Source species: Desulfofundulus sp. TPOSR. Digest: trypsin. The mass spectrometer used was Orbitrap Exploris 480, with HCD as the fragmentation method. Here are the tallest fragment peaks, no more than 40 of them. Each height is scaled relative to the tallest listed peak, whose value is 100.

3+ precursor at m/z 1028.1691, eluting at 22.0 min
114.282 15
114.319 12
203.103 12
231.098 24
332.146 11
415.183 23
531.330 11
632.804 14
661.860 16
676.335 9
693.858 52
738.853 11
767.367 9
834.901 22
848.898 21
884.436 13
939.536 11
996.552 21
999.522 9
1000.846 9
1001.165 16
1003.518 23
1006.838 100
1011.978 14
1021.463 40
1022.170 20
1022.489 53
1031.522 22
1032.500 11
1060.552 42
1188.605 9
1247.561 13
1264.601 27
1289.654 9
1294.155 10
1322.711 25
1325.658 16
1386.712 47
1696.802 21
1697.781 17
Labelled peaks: 531.330 y5 | 1060.552 y10 | 1188.605 y11 | 1289.654 y12 | 1386.712 y13 | 693.858 y13^2 | 1031.522 y19^2 | 1325.658 y24^2 | 231.098 b2 | 332.146 b3 | 1021.463 b9 | 1247.561 b11 | 738.853 b13^2 | 767.367 b14^2 | 1696.802 b15 | 848.898 b15^2 | 1011.978 b18^2 | 939.536 y9-64 | 996.552 y10-64 | 1322.711 y13-64 | 661.860 y13-64^2 | 999.522 y19-64^2 | 415.183 b4-18 | 203.103 a2 | 1006.838 p-64^3 | 1022.170 p-18^3 | 1022.489 p-17^3 | 676.335 internal PEKTGY
Top candidate: TETTPYGRDPEKTGYPTQGPEM(ox)VAAITR
Assignment confidence: fairly confident, 90%
PTMs: oxidation on M22
Calculated monoisotopic mass: 3081.4713 Da
Share of listed intensity explained: 78%
Cleavages seen: 12 of 27
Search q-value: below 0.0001
Source protein: 2-oxoglutarate ferredoxin oxidoreductase subunit beta (SAMN02745219_02101, A0A1M6HU90)
Protein positions: 144-171
Order not shown by the fragments: T1-E2, P5-D9, P10-E11, K12-T13, G19-V23, A24-R28